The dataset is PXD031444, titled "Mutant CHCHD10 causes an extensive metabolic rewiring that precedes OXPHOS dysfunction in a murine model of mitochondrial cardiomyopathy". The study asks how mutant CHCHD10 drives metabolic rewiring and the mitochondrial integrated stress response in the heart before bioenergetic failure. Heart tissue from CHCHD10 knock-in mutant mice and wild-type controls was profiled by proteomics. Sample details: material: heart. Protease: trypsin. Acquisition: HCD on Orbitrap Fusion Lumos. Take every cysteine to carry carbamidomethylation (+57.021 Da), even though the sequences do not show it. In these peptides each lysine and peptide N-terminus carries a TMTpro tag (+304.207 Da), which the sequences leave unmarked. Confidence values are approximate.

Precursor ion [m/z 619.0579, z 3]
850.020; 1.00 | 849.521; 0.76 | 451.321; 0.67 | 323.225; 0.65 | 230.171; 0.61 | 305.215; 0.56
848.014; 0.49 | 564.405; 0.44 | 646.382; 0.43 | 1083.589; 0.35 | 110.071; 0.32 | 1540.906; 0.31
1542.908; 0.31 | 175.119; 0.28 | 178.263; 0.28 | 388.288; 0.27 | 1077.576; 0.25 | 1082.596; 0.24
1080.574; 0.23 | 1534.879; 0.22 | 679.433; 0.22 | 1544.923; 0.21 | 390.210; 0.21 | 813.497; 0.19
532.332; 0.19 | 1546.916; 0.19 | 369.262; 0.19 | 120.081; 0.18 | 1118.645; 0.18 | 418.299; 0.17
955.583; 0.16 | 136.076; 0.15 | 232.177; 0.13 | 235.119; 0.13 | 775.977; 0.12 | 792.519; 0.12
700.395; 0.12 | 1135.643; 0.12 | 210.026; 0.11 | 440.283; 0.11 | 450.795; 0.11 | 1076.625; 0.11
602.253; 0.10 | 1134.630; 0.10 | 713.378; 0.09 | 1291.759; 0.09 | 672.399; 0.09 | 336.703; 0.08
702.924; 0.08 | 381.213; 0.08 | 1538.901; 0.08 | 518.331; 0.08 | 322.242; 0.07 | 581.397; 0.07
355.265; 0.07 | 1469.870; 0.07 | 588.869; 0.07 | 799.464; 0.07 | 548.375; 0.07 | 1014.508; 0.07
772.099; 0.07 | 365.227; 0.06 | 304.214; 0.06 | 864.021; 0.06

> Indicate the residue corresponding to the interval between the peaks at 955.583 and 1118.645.
The spacing of 163.062 matches tyrosine (Y), whose residue mass is 163.063.

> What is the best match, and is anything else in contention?
1. KYYLDLK (99%)

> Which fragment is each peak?
imm(Y) at 136.076; cleaved tag at 305.215; b1^2 at 369.262; b2^2 at 450.795; y1 at 451.321; b3^2 at 532.332; y2 at 564.405; b4^2 at 588.869; b5^2 at 646.382; y3 at 679.433; b6^2 at 702.924; y4 at 792.519; y5 at 955.583; y6 at 1118.645; b5 at 1291.759